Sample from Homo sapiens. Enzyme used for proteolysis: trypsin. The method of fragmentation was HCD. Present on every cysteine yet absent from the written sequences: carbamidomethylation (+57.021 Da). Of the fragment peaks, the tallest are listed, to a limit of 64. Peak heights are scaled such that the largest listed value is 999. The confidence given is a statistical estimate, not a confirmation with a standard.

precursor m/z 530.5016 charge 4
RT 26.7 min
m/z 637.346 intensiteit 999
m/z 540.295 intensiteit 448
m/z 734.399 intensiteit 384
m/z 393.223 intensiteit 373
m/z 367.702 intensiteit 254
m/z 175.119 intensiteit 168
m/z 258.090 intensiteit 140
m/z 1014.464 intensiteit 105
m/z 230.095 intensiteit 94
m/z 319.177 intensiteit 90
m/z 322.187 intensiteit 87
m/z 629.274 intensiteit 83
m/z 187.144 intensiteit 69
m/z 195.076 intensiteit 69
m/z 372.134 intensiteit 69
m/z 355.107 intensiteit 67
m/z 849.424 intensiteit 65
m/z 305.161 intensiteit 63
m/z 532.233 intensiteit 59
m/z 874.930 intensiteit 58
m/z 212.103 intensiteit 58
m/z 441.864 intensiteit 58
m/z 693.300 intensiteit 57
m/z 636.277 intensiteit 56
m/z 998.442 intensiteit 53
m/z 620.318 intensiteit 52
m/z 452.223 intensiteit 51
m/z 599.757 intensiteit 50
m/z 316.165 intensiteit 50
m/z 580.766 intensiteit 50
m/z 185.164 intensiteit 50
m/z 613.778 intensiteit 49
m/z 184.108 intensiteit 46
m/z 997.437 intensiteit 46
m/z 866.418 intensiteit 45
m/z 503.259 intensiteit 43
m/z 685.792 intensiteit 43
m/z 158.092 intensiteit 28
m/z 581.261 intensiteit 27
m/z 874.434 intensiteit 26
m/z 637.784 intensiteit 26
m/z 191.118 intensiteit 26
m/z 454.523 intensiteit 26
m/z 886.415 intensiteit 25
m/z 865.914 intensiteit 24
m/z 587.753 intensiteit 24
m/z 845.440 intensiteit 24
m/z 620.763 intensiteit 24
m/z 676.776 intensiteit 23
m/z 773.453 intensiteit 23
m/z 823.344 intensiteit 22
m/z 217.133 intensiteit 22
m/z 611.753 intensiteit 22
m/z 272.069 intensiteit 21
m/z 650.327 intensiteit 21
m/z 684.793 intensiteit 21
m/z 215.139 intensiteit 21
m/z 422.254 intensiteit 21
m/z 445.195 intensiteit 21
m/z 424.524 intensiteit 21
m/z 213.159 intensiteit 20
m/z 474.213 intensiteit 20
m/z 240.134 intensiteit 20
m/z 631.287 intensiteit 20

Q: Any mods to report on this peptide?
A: Nope.

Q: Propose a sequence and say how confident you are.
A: NPCPNKEKECQPPFAFR
P(correct): 0.99

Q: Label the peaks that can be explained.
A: 158.092 -> y1-NH3, 175.119 -> y1, 184.108 -> a2, 195.076 -> b2-NH3, 212.103 -> b2, 230.095 -> internal PC-CO, 258.090 -> internal PC, 305.161 -> y2-NH3, 316.165 -> internal PFA, 319.177 -> y5²⁺, 322.187 -> y2, 355.107 -> b3-NH3, 367.702 -> y6²⁺, 372.134 -> b3, 393.223 -> y3, 540.295 -> y4, 620.318 -> y5-NH3, 620.763 -> b10-NH3²⁺, 629.274 -> b10²⁺, 637.346 -> y5, 684.793 -> b11-NH3²⁺, 693.300 -> b11²⁺, 734.399 -> y6, 823.344 -> b7-NH3, 865.914 -> y14-NH3²⁺, 866.418 -> y14-NH3²⁺ iso1, 874.434 -> y14²⁺

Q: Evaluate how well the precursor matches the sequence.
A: The expected m/z is 530.5017, making the error -0.1 ppm.

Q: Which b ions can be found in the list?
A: b2, b3, b10 and b11.

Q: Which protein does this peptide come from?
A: Integrin beta-2 (ITGB2, P05107), residues 189 to 205.

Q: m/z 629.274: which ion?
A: The peak at m/z 629.274 is b10²⁺: the first 10 residues (NPCPNKEKEC), charge 2+.